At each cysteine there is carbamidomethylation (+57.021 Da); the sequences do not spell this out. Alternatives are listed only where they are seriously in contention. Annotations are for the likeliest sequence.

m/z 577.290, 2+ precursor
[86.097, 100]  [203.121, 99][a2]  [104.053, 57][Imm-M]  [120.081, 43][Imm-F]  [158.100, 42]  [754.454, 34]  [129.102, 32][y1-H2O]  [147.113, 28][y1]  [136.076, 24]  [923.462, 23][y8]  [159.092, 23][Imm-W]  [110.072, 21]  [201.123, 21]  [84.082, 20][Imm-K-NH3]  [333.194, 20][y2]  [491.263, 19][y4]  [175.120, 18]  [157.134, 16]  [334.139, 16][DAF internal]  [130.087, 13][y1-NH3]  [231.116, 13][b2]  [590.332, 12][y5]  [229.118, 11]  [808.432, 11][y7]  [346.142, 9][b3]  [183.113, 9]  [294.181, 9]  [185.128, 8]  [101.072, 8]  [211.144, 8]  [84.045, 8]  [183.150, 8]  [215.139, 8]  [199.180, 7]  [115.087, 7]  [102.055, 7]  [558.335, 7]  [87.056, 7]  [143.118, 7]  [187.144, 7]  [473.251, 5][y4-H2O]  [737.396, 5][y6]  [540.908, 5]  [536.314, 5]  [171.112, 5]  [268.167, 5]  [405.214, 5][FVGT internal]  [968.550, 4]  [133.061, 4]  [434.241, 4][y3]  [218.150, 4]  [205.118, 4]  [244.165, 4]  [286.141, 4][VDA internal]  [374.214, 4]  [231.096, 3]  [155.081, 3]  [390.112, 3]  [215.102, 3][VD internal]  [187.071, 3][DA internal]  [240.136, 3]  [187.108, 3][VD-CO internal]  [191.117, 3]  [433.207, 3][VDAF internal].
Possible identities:
1. MVDAFVGTWK, probability 0.99
Explained intensity: 51%; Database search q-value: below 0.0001; Precursor neutral mass: 1152.565 Da; Residues the ladder does not order: M1-V2

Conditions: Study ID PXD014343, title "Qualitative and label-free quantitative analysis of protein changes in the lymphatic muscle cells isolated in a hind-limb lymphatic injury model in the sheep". Sample organism: Ovis aries. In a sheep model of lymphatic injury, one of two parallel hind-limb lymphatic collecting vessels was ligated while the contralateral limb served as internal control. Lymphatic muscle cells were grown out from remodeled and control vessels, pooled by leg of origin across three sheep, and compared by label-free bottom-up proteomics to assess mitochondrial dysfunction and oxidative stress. Digestion: trypsin. Mass spectrometer used: Q Exactive.